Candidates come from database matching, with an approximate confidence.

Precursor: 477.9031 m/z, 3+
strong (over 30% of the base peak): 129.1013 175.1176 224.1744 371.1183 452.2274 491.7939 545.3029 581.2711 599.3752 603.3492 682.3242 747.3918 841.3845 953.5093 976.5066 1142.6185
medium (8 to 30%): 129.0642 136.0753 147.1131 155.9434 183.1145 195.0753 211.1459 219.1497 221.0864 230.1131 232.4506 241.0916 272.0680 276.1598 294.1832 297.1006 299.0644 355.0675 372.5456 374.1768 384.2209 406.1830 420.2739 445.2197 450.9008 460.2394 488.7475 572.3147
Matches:
- KFVEVM[Oxidation]TEYNR (confidence 99%)
PTMs: oxidation on M6
Molecular formula: C63H98N16O20S
Share of listed intensity explained: 24%
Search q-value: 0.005
Neutral mass: 1430.687 Da
Ion assignments: 682.3242 y(5), 452.2274 y(3), 603.3492 b(5), 581.2711 y(4), 175.1176 y(1), 136.0753 Y immonium

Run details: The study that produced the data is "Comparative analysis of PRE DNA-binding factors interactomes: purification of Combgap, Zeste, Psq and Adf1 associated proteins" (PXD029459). This sample is of Drosophila melanogaster origin. Recorded for this sample: strain: S2 cells; material: nuclear extract; extract: immunoprecipitation eluate. The enzyme used for digestion was trypsin. Instrument for these spectra: Orbitrap Fusion Lumos.